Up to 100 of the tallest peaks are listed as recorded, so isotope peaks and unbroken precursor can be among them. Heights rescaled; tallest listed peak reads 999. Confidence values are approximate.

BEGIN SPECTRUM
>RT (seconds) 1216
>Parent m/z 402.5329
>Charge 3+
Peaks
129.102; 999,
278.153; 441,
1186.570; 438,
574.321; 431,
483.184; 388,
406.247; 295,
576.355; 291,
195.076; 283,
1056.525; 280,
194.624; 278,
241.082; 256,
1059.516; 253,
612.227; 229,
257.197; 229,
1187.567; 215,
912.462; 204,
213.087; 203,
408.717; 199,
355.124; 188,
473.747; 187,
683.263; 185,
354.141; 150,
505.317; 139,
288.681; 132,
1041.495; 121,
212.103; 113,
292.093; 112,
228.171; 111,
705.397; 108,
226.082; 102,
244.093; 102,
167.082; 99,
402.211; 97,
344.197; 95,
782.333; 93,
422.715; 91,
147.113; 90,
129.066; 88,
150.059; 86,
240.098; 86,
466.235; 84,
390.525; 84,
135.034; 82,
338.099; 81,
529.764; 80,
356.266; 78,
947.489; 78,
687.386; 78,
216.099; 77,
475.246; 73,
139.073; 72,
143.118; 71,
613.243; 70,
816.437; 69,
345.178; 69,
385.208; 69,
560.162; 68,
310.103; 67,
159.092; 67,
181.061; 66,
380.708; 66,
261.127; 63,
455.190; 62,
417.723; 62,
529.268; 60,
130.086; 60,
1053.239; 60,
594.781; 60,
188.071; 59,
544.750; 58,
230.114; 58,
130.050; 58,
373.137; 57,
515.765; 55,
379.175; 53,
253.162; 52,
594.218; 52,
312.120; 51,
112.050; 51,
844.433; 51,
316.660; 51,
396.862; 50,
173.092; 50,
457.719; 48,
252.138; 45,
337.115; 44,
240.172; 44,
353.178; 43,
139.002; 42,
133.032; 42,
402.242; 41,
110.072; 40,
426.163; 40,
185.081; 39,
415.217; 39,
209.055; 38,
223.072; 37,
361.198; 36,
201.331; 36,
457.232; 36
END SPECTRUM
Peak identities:
150.059: y1 +M
278.153: y2 +K
406.247: y3 +K
505.317: y4 +V
253.162: y4²⁺
576.355: y5 +A
288.681: y5²⁺
705.397: y6 +E
417.723: y7²⁺ +E
1056.525: b9
261.127: y2-NH3
687.386: y6-H2O
344.197: y6-H2O²⁺
408.717: y7-H2O²⁺
466.235: y8-NH3²⁺
1059.516: y9-H2O
240.098: b2-H2O
241.082: b2-NH3
354.141: b3-H2O
355.124: b3-NH3
483.184: b4-H2O
612.227: b5-H2O
683.263: b6-H2O
782.333: b7-H2O
230.114: a2
356.266: internal-VKK
373.137: internal-ENE
Leading candidate: QENEEAVKKM
Certainty: firm, 99%
Alternative assignments: n/a
Modified residues: none
Formula: C49H84N14O19S
Precursor mass error: +0.9 ppm
From protein: Telomeric repeat-binding factor 2-interacting protein 1 (TERF2IP, Q9NYB0)
Species: Homo sapiens
Neutral mass: 1204.577 Da
Order taken from the database: Q1-N3

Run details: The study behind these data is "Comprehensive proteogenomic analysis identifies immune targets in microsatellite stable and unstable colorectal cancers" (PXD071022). The sample was prepared from Homo sapiens. The samples were not digested with a protease. Run on Orbitrap Ascend.